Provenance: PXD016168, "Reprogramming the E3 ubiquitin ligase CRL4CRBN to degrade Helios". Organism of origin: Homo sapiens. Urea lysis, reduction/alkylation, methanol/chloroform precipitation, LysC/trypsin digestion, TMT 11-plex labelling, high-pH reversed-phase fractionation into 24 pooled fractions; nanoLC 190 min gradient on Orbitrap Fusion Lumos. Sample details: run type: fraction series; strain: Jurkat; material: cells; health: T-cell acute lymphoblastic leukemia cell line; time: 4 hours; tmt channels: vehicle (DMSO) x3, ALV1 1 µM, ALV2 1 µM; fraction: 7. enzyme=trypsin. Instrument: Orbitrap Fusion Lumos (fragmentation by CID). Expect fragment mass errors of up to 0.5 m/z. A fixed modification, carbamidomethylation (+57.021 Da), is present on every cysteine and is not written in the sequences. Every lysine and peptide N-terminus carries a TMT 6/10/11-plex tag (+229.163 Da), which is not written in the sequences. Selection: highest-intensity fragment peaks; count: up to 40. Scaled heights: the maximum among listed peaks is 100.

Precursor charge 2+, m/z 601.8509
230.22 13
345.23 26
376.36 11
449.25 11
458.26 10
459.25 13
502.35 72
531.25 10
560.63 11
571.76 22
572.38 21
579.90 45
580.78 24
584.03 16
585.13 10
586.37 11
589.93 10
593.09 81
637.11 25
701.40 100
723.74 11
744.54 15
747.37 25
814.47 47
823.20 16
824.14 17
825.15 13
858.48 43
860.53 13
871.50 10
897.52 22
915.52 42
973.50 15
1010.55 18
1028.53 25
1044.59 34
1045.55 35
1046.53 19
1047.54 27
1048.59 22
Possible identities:
#1 DNLELTLR, probability 99%
Molecular formula: C49[13C]4H92N13[15N]O17
Cleavages seen: 7 of 7
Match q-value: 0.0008
Protein: Centrosomal protein of 152 kDa (CEP152, O94986)
Position in protein: 741-748
Peak assignments: 345.23 b1; 459.25 b2; 502.35 y4; 572.38 b3; 593.09 prec-H2O^2+; 701.40 b4; 744.54 y6; 814.47 b5; 858.48 y7; 897.52 b6-H2O; 915.52 b6; 1010.55 b7-H2O; 1028.53 b7